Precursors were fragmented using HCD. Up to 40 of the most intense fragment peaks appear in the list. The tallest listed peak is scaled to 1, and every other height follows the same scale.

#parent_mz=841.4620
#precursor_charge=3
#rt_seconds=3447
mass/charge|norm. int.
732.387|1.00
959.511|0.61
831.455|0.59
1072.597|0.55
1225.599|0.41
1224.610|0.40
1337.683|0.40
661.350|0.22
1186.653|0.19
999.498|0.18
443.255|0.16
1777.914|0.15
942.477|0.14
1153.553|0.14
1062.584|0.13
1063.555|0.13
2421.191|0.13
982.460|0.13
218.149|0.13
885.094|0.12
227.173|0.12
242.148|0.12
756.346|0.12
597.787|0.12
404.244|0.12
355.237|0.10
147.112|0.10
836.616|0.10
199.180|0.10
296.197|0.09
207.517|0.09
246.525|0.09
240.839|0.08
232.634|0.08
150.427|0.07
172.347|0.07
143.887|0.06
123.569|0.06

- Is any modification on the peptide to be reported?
  No, none.

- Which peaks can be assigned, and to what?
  {"147.112": "y1", "199.180": "internal LL-CO", "218.149": "y2", "227.173": "internal LL", "242.148": "internal LQ", "296.197": "b3-H2O", "404.244": "y4", "661.350": "y6", "732.387": "y7", "831.455": "y8", "942.477": "y9-NH3", "959.511": "y9", "982.460": "b9-NH3", "999.498": "b9", "1072.597": "y10", "1224.610": "b12", "1337.683": "b13"}

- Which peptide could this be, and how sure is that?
  ISLLEQGEEPGALILQVAEQSVAK
Estimated confidence: 0.98
Other candidates: none

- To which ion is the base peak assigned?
  The identity of the m/z 732.387 peak is y7: the last 7 residues (AEQSVAK), charge 1+.

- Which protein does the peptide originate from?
  Zinc finger protein 517 (ZNF517, Q6ZMY9), residues 63 to 86.